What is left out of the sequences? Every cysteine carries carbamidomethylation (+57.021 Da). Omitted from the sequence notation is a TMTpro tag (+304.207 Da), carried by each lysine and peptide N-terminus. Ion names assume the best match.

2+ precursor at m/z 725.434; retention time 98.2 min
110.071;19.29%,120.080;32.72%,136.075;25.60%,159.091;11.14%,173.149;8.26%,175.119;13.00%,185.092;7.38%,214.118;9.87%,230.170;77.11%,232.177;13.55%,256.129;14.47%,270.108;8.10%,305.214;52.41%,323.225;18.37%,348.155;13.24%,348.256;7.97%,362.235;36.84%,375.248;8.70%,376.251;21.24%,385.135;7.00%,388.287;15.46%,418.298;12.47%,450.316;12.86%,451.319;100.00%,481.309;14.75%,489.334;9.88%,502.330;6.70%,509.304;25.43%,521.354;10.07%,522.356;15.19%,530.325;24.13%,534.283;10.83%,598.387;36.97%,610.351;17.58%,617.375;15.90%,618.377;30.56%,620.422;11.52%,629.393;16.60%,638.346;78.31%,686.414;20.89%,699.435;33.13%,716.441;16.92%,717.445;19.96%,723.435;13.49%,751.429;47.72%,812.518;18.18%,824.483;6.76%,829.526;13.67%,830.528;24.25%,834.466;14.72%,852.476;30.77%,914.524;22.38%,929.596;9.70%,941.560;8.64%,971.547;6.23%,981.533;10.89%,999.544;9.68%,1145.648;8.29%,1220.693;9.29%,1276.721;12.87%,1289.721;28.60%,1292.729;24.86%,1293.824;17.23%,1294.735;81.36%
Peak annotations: 451.319 y1 +K; 598.387 y2 +F; 699.435 y3 +T; 812.518 y4 +L; 941.560 y5 +E; 362.235 b1 +G; 509.304 b2 +F; 638.346 b3 +E; 751.429 b4 +L; 852.476 b5 +T; 999.544 b6 +F; 834.466 b5-18; 981.533 b6-18; 481.309 a2; 610.351 a3; 723.435 a4; 824.483 a5; 971.547 a6; 120.080 imm. F; 305.214 intact tag
Candidate peptides:
#1 GFELTFK 99%
Explained intensity: 43%
Cleavages seen: 6 of 6
From protein: Dolichyl-diphosphooligosaccharide--protein glycosyltransferase 48 kDa subunit (Ddost, O54734)
Protein positions: 56-62
Precursor neutral mass: 1448.853 Da

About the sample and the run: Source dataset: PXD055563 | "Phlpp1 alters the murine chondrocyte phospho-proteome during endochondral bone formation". Species of origin: Mus musculus. Experimental condition: material: chondrocytes; extract: total protein (unenriched); fraction: 03. Protease for the digest: trypsin. MS instrument: Orbitrap Fusion Lumos.